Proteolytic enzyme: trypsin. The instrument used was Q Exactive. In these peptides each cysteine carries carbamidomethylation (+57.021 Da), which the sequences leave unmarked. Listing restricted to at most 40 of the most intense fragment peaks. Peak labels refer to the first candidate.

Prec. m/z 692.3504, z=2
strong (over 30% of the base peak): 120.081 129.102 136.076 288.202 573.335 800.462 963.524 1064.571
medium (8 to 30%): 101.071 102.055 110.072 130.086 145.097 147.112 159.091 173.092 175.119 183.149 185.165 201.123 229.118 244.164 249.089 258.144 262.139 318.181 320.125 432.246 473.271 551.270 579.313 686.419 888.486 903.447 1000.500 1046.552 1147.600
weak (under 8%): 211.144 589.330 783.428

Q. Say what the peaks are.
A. y1 +R (175.119) | y2 +L (288.202) | y5 +GLD (573.335) | y6 +L (686.419) | y7 +N (800.462) | y8 +Y (963.524) | y9 +T (1064.571) | b2 +TA (173.092) | b3 +M(ox) (320.125) | y7-NH3 (783.428) | y9-H2O (1046.552) | a2 (145.097) | int LD-CO (201.123) | int LD (229.118) | int M(ox)T (249.089) | Y immonium (136.076)

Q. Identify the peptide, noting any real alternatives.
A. TAM(ox)TYNLGLDLR
Est. probability: 0.99

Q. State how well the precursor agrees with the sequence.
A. Calculated m/z 692.3505 implies an error of -0.1 ppm.

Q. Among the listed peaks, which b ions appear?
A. b2 and b3.

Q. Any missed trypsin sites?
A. Zero missed sites.

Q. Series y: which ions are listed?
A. y1, y2, y5, y6, y7, y8 and y9.